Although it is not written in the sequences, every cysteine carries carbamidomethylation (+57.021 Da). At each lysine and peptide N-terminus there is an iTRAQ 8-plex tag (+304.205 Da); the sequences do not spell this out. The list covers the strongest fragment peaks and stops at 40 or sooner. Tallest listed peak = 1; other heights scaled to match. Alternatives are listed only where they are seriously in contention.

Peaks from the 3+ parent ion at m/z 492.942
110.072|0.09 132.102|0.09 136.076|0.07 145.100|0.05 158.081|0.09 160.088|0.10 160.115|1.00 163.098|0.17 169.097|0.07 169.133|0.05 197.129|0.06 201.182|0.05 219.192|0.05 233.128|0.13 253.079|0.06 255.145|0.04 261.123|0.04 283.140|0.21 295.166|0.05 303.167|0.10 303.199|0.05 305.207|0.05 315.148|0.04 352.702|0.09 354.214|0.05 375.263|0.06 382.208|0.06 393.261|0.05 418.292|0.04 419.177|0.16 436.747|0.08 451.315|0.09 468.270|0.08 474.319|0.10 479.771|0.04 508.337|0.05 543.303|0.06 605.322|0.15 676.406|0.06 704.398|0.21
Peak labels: 132.10 -> y1 +I, 295.17 -> y2 +Y, 605.32 -> y5 +NVP, 468.27 -> b1 +Y, 303.17 -> b2++ +H, 704.40 -> b3 +V, 352.70 -> b3++, 436.75 -> b5++ +PA, 543.30 -> b7++ +NV, 676.41 -> a3, 283.14 -> int PAN, 382.21 -> int VPAN, 110.07 -> immonium H, 136.08 -> immonium Y
Peptide call: YHVPANVPYI
Certainty: high, 98%
PTMs: only the fixed ones | Elemental formula: C64[13C]7H105N16[15N]O17 | Calculated monoisotopic mass: 1475.8080 Da | Explained intensity: 34% | Bond coverage: 7 of 9 | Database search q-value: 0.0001 | Taxon: Penaeus vannamei | Residues whose order the peaks leave open: P4-A5, N6-V7

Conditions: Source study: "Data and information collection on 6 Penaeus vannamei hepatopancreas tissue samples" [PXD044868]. Sample source (organism): Penaeus vannamei. Sample conditions: material: hepatopancreas; treatment: white spot syndrome virus infection; time: 12 h post infection. Cleaved with trypsin. Spectra from Q Exactive HF.